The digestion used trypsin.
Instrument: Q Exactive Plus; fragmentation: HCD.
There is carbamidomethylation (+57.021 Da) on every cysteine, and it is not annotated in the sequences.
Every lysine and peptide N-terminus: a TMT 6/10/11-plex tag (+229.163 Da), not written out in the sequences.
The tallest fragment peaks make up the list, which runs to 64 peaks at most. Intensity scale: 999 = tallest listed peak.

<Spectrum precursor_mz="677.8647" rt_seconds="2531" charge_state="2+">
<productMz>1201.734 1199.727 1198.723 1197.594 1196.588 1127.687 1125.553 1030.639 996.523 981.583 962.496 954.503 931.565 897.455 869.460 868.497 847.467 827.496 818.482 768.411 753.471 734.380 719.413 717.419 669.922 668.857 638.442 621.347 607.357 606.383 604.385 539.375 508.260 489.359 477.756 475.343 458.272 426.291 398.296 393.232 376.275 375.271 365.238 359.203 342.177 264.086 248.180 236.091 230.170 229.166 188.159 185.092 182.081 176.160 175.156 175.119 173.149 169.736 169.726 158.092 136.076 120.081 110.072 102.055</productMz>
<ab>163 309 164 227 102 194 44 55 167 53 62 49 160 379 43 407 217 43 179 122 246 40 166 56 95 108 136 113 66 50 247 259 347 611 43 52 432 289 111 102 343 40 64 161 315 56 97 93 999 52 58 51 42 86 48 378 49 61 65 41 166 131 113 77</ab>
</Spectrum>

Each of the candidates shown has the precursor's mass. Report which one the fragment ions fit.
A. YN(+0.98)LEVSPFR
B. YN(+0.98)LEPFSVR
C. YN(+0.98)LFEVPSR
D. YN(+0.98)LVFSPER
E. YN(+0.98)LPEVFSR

Selected: C, YN(+0.98)LFEVPSR. Matches among the b and y ions: 7 for A, 7 for B, 12 for C, 8 for D and 7 for E.

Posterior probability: 99%
Peak assignments:
- imm. E, 102.055
- imm. F, 120.081
- imm. Y, 136.076
- y1-NH3, 158.092
- y1, 175.119
- tag ion, 230.170
- y3-NH3, 342.177
- y3, 359.203
- a1, 365.238
- b1, 393.232
- y4, 458.272
- b2, 508.260
- b3, 621.347
- precursor-H2O++, 668.857
- y6, 734.380
- b4, 768.411
- y7, 847.467
- a5, 869.460
- b5, 897.455
- y8, 962.496
- b6, 996.523